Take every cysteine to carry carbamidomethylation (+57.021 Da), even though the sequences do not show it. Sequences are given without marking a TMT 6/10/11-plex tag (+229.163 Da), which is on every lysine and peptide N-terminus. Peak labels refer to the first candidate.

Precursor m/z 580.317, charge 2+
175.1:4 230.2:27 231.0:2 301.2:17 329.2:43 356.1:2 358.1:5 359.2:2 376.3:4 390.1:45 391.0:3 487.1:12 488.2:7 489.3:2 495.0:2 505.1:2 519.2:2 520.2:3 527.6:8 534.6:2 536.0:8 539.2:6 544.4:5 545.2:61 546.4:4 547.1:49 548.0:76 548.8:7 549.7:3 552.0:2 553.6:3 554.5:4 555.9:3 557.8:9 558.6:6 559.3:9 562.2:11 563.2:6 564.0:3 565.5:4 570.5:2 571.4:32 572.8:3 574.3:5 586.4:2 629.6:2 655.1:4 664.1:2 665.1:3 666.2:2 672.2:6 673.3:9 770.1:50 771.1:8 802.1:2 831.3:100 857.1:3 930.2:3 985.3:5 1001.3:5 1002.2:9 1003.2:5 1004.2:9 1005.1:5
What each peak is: 175.1 is y1 +R, 390.1 is y3 +SQ, 505.1 is y4 +D, 831.3 is y7 +PTQ, 329.2 is b1 +V, 487.1 is y4-H2O, 301.2 is a1, 571.4 is precursor-H2O 2+, 391.0 is y3 13C
Possible sequences: {"VPTQDSQR": 0.95}
Modifications: only the fixed ones
Formula: C45[13C]4H83N14[15N]O17
Calculated monoisotopic mass: 1158.6196 Da
Explained intensity: 34%
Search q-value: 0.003
Protein: Huntingtin-associated protein 1 (Hap1, O35668)
Organism: Mus musculus

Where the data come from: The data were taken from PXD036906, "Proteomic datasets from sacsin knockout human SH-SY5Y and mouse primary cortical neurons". Species: Mus musculus. Protease used: trypsin. Fragmentation technique: CID. Fragment masses are of low resolution, good to about 0.5 m/z.